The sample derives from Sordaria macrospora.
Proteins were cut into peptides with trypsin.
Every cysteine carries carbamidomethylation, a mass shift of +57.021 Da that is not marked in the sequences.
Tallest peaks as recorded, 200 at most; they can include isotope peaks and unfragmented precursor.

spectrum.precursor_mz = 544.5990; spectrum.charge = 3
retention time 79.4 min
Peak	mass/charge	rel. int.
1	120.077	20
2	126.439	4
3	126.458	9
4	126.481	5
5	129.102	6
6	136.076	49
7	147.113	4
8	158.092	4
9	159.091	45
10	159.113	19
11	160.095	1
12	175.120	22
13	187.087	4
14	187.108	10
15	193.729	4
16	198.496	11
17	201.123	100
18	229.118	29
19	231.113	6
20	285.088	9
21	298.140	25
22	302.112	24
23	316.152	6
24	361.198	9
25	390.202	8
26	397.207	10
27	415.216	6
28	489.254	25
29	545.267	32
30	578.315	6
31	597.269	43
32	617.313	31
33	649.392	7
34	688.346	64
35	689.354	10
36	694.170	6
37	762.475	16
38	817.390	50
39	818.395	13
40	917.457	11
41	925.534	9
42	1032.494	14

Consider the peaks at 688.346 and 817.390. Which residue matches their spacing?
The gap amounts to 129.044; the matching residue is glutamate (E) at residue mass 129.043.

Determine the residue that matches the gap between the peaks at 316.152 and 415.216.
Between the peaks lies a gap of 99.064, matching valine (V), for which the residue mass is 99.068.

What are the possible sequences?
DLSVWDVEAQQWR
Certainty: high, 99%

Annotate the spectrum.
y1-NH3: 158.09
W immonium: 159.09
internal SV-CO: 159.11
W immonium 13C: 160.10
y1: 175.12
internal SV: 187.11
a2: 201.12
b2: 229.12
b3-H2O: 298.14
internal WD: 302.11
b3: 316.15
y2: 361.20
b4-H2O: 397.21
b4: 415.22
y3: 489.25
y4: 617.31
y5: 688.35
y5 13C: 689.35
y6: 817.39
y6 13C: 818.40

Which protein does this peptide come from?
beta-glucosidase (SMACR_03290, A0A8S9A298), residues 819 to 831.